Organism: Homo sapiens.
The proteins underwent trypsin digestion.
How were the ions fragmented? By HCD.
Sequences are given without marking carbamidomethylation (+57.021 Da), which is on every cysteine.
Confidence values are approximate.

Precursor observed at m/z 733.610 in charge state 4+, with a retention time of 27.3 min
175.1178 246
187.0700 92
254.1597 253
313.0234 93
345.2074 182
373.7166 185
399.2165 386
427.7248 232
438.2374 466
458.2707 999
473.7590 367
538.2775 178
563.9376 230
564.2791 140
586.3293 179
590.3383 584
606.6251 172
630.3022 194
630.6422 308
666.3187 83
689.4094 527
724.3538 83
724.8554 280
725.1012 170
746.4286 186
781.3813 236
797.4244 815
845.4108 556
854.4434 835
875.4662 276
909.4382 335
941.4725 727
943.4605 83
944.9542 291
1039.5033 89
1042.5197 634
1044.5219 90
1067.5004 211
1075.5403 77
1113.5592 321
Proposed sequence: PRPAPAVGEAEDKENQQATSGPNQPSVR at M+1
Posterior probability: 90%
Calculated mass: 2929.4278 Da
Matched intensity: 94%
Backbone bonds with an ion: 18 of 27
Protein match: Y-box-binding protein 3 (YBX3, P16989)
Location: 299-326
Precursor neutral mass: 2930.411 Da (M+1 peak)
Residues the ladder does not order: P1-R2, P3-A6, D12-E14, P22-N23, P25-V27
Ion assignments: 175.1178 (y1); 458.2707 (y4); 586.3293 (y5); 797.4244 (y7); 399.2165 (y7^2); 854.4434 (y8); 427.7248 (y8^2); 941.4725 (y9); 1042.5197 (y10); 1113.5592 (y11); 254.1597 (b2); 590.3383 (b6); 689.4094 (b7); 345.2074 (b7^2); 746.4286 (b8); 373.7166 (b8^2); 875.4662 (b9); 438.2374 (b9^2); 473.7590 (b10^2); 1075.5403 (b11); 538.2775 (b11^2); 724.3538 (b14^2); 781.3813 (b15^2); 845.4108 (b16^2); 563.9376 (b16^3); 909.4382 (b17^2); 606.6251 (b17^3); 944.9542 (b18^2); 630.3022 (b18^3); 1067.5004 (b21^2); 187.0700 (GE internal); 630.6422 (b18^3 iso1); 724.8554 (b14^2 iso1)